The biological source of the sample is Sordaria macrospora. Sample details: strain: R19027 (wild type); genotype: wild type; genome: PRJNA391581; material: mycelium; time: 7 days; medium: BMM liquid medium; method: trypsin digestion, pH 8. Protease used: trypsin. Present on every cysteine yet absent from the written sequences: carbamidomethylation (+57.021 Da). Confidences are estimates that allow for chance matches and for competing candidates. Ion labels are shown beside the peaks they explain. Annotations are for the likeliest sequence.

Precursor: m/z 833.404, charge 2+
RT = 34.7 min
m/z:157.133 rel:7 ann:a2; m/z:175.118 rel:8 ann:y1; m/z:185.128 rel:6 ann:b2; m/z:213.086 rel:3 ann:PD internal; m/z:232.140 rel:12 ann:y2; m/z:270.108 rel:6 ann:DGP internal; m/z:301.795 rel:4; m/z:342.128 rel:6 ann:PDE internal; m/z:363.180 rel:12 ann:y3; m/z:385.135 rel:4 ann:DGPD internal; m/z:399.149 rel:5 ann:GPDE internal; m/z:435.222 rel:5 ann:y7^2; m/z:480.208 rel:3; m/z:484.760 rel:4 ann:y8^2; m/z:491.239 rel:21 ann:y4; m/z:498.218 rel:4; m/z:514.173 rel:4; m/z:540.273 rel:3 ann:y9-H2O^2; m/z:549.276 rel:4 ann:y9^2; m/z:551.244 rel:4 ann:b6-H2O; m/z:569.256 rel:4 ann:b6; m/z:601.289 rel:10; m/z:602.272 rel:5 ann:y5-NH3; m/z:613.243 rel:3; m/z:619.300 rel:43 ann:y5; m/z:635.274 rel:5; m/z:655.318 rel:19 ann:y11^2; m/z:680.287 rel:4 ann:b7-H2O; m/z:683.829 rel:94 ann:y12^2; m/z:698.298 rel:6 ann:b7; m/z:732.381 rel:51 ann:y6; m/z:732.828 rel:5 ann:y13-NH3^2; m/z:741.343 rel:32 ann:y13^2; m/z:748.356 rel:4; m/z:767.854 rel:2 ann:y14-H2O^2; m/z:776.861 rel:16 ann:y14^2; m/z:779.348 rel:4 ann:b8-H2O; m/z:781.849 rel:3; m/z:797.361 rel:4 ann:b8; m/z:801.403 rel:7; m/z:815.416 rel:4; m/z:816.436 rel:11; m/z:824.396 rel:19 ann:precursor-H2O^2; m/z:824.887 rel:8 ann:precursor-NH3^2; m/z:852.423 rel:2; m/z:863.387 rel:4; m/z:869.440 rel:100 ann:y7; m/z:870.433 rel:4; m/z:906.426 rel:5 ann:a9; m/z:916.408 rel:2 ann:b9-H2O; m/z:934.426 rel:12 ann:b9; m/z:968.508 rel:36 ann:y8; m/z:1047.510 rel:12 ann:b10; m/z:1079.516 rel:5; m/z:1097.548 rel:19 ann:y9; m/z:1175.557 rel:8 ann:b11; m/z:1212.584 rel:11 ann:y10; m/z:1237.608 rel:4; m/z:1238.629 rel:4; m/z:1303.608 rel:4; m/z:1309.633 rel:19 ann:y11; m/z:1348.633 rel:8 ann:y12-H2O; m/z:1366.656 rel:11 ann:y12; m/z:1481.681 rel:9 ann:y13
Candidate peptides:
  LADGPDEVHLQQMGR 0.99
PTMs: none; Molecular formula: C69H112N22O24S; Calculated mass: 1664.7941 Da; Bonds covered: 14 of 14; From protein: Uncharacterized protein (SMACR_07559, A0A8S8ZYA4); Position in protein: 394-408; Measured neutral mass: 1664.793 Da